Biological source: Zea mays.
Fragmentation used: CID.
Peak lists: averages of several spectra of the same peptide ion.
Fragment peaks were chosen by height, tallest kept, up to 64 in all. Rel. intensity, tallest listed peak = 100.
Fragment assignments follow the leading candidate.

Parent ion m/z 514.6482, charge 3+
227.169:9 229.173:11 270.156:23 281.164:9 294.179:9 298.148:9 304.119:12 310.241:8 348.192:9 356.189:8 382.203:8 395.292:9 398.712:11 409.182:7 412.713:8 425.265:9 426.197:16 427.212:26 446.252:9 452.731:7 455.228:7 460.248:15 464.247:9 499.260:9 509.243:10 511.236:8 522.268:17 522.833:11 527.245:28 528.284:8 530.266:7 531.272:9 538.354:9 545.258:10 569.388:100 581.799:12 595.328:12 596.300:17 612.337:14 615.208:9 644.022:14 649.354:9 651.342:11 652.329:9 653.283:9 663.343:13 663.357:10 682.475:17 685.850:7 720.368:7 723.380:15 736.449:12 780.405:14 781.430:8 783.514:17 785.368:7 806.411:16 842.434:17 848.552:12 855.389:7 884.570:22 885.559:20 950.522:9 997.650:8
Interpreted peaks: 298.148 = b2-H2O | 425.265 = int. TLPI | 426.197 = b3-H2O | 527.245 = b4-H2O | 545.258 = b4 | 569.388 = y5 | 682.475 = y6 | 783.514 = y7 | 842.434 = b7-H2O | 884.570 = y8 | 885.559 = y8+i | 997.650 = y9
Plausible peptides: {"W(+15.99)LQTITTLPILVK": 0.90}
Mods: oxidation on W1
Backbone bonds with an ion: 5 of 12
Protein's organism: Zea mays
Order not shown by the fragments: W1-T4, P9-K13